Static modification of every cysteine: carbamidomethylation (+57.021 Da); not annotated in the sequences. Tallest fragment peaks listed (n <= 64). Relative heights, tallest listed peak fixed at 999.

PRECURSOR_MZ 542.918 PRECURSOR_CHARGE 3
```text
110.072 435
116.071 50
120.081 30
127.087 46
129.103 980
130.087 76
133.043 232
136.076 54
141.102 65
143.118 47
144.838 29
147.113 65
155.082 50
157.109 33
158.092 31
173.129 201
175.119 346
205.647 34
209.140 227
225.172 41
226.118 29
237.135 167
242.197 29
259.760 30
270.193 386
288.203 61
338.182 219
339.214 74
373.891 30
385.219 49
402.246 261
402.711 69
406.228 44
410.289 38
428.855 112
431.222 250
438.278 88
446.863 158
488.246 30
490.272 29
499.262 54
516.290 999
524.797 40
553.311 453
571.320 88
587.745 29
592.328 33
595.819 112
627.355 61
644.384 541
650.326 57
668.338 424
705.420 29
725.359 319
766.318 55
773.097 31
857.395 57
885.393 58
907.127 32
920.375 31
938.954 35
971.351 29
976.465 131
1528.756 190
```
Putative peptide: RLS(+79.97)VDDGCKNNLR
Estimated probability: 99%
Mods: phosphorylation on S3
Backbone bonds with an ion: 9 of 12
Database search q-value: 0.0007
Precursor neutral mass: 1625.732 Da
Residues the ladder does not order: R1-L2, S3-D5
Annotated peaks:
127.087,b2-NH3²⁺
133.043,imm(C(cam))
157.109,y1-H2O
158.092,y1-NH3
175.119,y1
242.197,a2
270.193,b2
288.203,y2
339.214,b3-H3PO4
385.219,y3-NH3
402.246,y3
402.711,y6²⁺
431.222,y7²⁺
438.278,b4-H3PO4
499.262,y4-NH3
516.290,y4
553.311,b5-H3PO4
627.355,y5-NH3
644.384,y5
668.338,b6-H3PO4
725.359,b7-H3PO4
766.318,b6
885.393,b8-H3PO4
976.465,y8

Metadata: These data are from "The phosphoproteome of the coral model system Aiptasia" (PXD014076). Species: Exaiptasia diaphana. The sample: material: whole anemones; extract: TiO2 phosphopeptide enrichment after high pH fractionation. Protease: trypsin. Where isotope peaks gave a fragment's charge, it was converted to its singly charged m/z.